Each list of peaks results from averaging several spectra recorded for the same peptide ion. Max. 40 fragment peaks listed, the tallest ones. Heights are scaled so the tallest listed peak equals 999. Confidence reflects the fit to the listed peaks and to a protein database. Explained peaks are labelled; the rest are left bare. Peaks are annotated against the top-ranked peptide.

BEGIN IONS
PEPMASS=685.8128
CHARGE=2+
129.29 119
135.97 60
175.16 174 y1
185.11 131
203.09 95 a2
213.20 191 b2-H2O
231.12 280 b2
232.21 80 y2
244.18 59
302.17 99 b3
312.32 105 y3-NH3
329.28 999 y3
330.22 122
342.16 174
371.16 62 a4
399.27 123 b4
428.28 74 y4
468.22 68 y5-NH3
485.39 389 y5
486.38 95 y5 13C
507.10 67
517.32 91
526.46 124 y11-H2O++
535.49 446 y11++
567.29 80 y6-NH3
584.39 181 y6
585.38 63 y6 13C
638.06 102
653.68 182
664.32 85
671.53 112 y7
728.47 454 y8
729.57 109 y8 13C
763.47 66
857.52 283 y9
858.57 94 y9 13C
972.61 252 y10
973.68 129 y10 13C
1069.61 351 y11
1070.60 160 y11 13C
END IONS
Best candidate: DDAPDEGSVGVPGR [99%]
Molecular formula: C55H87N17O24; Share of listed intensity explained: 82%; Bond coverage: 12 of 13

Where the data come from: The sample originates from Zea mays. Fragmentation technique: HCD. Fragment tolerance: 0.5 m/z.